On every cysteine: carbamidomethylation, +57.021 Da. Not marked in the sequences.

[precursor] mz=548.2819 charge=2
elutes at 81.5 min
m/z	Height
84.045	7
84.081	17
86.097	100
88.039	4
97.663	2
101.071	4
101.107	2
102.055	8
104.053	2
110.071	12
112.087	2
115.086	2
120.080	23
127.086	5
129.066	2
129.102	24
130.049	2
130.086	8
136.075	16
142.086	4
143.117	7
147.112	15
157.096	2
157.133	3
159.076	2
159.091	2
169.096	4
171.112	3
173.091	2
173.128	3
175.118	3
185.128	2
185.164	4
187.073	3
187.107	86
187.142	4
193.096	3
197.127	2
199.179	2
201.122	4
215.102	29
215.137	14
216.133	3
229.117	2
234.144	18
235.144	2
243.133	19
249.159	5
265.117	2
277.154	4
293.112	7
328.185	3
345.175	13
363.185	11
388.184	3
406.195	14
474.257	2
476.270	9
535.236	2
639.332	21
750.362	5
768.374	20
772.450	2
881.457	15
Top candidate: DVIEYIESK (secure)
PTMs: none; Formula: C49H78N10O18; Matched intensity: 81%; Bond coverage: 7 of 8; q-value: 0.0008; Observed mass: 1094.549 Da
Peaks accounted for:
| m/z | ion |
|---|---|
| 147.11 | y1 |
| 234.14 | y2 |
| 363.19 | y3 |
| 476.27 | y4 |
| 639.33 | y5 |
| 768.37 | y6 |
| 881.46 | y7 |
| 215.10 | b2 |
| 328.19 | b3 |
| 129.10 | y1-H2O |
| 130.09 | y1-NH3 |
| 216.13 | y2-H2O |
| 345.18 | y3-H2O |
| 750.36 | y6-H2O |
| 88.04 | a1 |
| 187.11 | a2 |
| 215.14 | internal IE-CO |
| 243.13 | internal IE |
| 249.16 | internal YI-CO |
| 265.12 | internal EY-CO |
| 277.15 | internal YI |
| 293.11 | internal EY |
| 388.18 | internal IEY-H2O |
| 406.20 | internal IEY |
| 535.24 | internal EYIE |
| 84.05 | imm. E-H2O |
| 84.08 | imm. K-NH3 |
| 86.10 | imm. L/I |
| 101.11 | imm. K |
| 102.06 | imm. E |
| 136.08 | imm. Y |

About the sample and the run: Proteins were cut into peptides with trypsin. These are HCD spectra acquired on Q Exactive Plus.